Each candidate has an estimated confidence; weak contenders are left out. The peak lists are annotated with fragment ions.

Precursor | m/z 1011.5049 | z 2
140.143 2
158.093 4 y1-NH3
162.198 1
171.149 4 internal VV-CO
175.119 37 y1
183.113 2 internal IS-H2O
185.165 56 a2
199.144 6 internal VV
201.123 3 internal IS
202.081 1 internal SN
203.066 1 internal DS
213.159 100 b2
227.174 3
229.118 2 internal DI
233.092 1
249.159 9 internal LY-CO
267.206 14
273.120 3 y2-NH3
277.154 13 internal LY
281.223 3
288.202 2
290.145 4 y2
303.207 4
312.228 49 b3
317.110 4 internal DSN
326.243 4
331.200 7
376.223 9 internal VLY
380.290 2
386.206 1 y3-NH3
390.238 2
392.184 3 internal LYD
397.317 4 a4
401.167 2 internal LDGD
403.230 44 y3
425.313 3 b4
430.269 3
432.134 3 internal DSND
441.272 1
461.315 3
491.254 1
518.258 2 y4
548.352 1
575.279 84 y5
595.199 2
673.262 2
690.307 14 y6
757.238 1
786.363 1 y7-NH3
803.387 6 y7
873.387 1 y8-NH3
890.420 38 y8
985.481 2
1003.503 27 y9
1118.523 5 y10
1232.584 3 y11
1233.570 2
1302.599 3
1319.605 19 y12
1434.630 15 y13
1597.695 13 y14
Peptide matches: {"LVVLYDSNDISLDGDLDR": 0.99}
PTMs: none
Chemical formula: C87H140N22O33
Theoretical neutral mass: 2020.9953 Da
Backbone bonds with an ion: 16 of 17
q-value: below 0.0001
Protein match: Transketolase (tkt, A0A0B6ALW7)
Position in protein: 180-197
Species: Priestia megaterium
Observed mass: 2020.995 Da
Order taken from the database: L1-V2

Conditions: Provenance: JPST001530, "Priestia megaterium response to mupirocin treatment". The sample material stems from Priestia megaterium NBRC 15308 = ATCC 14581. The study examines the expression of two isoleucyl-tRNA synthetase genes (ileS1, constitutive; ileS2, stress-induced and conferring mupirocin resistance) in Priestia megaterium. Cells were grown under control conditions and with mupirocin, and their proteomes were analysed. Conditions of this sample: strain: NBRC 15308 (ATCC 14581). The digest was prepared with trypsin. Instrument for these spectra: Q Exactive.